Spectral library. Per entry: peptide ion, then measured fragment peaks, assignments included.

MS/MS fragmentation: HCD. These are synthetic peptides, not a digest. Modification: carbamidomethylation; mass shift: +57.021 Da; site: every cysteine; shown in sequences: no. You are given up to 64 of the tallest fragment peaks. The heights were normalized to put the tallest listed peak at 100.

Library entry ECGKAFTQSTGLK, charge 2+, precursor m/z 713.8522
[1280.59, 2] = b12
[1262.57, 1]
[1167.51, 1] = b11
[1137.63, 8] = y11
[1082.48, 1]
[1080.59, 2] = y10
[952.51, 21] = y9
[904.39, 1]
[881.47, 14] = y8
[734.40, 10] = y7
[705.84, 2]
[704.85, 100] = precursor-H2O++
[704.33, 1]
[696.34, 7]
[695.85, 4]
[693.31, 2] = b6
[692.34, 1]
[685.34, 3]
[675.29, 3] = b6-H2O
[668.84, 1]
[659.34, 1]
[649.33, 10] = y12++
[633.36, 3] = y6
[591.28, 2]
[575.25, 1] = b11-H2O++
[569.32, 7] = y11++
[566.25, 2]
[546.23, 3] = b5
[540.81, 2] = y10++
[528.22, 6] = b5-H2O
[510.21, 2]
[505.30, 4] = y5
[475.20, 2] = b4
[457.19, 3] = b4-H2O
[418.26, 2] = y4
[347.10, 2] = b3
[346.16, 1] = internal-CGK
[317.22, 3] = y3
[290.08, 5] = b2
[272.07, 2] = b2-H2O
[262.09, 1] = a2
[260.20, 1] = y2
[244.08, 1]
[217.14, 1]
[210.09, 1]
[186.12, 7] = internal-GK
[147.11, 5] = y1
[147.08, 1]
[130.09, 1] = y1-NH3
[129.10, 7] = y1-H2O
[129.07, 1]
Confidence: high, 99%